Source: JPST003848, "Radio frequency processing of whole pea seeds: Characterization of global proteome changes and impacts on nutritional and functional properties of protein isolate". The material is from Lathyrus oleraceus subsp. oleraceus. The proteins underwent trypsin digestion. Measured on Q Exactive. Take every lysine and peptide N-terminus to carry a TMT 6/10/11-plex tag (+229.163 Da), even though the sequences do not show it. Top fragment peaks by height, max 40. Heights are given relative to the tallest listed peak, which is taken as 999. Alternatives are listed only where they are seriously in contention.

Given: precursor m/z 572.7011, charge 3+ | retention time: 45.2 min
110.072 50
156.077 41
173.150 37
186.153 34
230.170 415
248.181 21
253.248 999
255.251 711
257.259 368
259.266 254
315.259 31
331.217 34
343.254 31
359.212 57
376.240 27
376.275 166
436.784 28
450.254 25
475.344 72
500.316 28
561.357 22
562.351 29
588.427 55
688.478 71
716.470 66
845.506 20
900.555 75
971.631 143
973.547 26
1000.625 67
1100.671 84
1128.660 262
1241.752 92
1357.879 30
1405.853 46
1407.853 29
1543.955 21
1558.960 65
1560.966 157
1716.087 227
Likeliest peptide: EKPSVELVK
Est. probability: 99%
Calculated mass: 1715.0802 Da
Bonds covered: 7 of 8
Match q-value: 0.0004
From protein: 60S ribosomal protein L13 (KIW84_024131, A0A9D4YIL1)
Species: Pisum sativum
Measured neutral mass: 1715.081 Da
Marked peaks: 376.275: y1, 475.344: y2, 588.427: y3, 1000.625: y7, 1357.879: y8, 359.212: b1, 716.470: b2, 900.555: b4, 500.316: b5 2+, 1128.660: b6, 1241.752: b7, 331.217: a1, 688.478: a2, 1100.671: a6, 1716.087: precursor, 230.170: tag ion